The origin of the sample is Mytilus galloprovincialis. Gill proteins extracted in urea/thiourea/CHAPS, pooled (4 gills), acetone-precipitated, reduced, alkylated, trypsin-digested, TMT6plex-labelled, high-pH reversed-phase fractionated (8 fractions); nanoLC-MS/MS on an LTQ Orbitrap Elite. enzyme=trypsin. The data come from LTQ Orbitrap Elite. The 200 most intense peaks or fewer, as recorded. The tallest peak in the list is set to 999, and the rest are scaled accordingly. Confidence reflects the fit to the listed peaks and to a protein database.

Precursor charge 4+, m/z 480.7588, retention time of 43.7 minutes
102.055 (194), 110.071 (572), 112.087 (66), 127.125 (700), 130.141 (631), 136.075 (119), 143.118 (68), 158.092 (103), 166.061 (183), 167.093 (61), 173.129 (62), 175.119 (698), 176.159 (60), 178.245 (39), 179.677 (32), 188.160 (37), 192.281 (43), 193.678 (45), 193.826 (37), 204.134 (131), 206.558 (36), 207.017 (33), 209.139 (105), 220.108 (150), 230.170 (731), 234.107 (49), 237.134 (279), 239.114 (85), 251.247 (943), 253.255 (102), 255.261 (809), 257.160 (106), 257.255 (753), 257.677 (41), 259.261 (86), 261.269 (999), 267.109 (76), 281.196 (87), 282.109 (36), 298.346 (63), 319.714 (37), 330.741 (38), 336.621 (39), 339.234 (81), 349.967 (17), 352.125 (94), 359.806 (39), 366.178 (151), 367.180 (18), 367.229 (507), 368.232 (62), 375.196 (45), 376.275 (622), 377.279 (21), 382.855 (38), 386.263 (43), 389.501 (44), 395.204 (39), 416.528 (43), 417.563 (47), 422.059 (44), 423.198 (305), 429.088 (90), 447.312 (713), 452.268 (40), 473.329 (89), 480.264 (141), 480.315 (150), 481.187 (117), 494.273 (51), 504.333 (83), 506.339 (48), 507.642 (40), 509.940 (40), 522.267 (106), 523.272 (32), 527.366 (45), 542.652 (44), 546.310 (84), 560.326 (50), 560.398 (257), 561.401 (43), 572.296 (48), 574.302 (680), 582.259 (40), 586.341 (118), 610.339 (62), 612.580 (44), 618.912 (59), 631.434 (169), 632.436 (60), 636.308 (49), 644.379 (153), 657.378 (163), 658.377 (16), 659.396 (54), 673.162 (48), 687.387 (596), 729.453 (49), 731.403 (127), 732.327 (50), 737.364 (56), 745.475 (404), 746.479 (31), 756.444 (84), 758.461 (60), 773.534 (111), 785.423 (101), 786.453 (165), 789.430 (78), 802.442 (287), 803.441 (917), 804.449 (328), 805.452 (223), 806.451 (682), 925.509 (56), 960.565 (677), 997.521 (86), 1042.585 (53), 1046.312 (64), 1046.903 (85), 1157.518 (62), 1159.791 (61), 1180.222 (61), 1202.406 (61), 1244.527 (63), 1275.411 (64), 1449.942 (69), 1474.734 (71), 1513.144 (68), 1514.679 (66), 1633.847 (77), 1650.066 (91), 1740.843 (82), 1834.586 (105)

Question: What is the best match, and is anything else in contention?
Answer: VHEGVNETATHNALAK[TMT6plex], almost certain, 99%

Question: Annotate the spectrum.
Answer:
* 102.06 = imm(E)
* 110.07 = imm(H)
* 127.13 = reporter
* 130.14 = reporter
* 209.14 = a2
* 230.17 = cleaved tag
* 237.13 = b2
* 366.18 = b3
* 367.18 = b3 M+1
* 376.28 = y1
* 377.28 = y1 M+1
* 395.20 = a4
* 423.20 = b4
* 447.31 = y2
* 494.27 = a5
* 522.27 = b5
* 523.27 = b5 M+1
* 560.40 = y3
* 561.40 = y3 M+1
* 631.43 = y4
* 632.44 = y4 M+1
* 636.31 = b6
* 737.36 = b14 2+
* 745.48 = y5
* 746.48 = y5 M+1

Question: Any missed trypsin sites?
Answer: No.

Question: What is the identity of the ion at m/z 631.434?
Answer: m/z 631.434 = y4; the last 4 residues (ALAK), charge 1+.

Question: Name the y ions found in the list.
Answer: y1, y2, y3, y4 and y5.